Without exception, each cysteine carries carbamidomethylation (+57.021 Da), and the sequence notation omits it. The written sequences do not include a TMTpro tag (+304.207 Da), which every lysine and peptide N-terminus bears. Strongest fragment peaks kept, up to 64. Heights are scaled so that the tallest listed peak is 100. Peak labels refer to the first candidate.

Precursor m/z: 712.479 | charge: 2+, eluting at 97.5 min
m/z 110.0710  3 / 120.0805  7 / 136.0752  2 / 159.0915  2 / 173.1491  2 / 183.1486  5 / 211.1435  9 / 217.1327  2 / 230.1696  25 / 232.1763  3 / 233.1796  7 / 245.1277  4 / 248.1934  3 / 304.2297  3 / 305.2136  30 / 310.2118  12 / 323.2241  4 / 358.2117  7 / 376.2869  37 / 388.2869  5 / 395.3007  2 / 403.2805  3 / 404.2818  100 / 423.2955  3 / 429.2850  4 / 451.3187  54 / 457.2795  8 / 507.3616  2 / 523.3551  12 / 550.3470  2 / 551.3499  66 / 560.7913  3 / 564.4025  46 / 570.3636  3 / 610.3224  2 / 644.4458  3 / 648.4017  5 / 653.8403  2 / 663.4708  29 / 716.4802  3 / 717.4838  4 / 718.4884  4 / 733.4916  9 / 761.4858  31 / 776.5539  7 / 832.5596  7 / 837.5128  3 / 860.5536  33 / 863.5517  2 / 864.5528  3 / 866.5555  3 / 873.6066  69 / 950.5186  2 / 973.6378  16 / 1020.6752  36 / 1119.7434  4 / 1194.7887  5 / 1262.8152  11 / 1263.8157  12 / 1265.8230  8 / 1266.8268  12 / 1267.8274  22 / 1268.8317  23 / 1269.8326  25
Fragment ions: 120.0805 immonium F; 183.1486 internal PL-CO; 211.1435 internal PL; 217.1327 internal FP-CO; 245.1277 internal FP; 305.2136 cleaved tag; 310.2118 internal PLV; 358.2117 internal FPL; 376.2869 a1; 404.2818 b1; 423.2955 internal PLVI; 451.3187 y1; 457.2795 internal FPLV; 523.3551 a2; 551.3499 b2; 564.4025 y2; 648.4017 b3; 663.4708 y3; 733.4916 a4; 761.4858 b4; 776.5539 y4; 832.5596 a5; 860.5536 b5; 873.6066 y5; 973.6378 b6; 1020.6752 y6
Ranking: {"VFPLVIK": 0.99}
Modifications: only the fixed ones
Calculated monoisotopic mass: 1422.9460 Da
Share of listed intensity explained: 73%
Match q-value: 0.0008
Protein match: Integrin alpha-8 (ITGA8, P53708)
Residues: 567-573
Organism: Homo sapiens
Measured neutral mass: 1422.943 Da
Order not fixed by the main ion series: none

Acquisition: This one is from Homo sapiens. Peptides were produced with trypsin as the protease. For these measurements the instrument was Orbitrap Exploris 480 and fragmentation was done by HCD.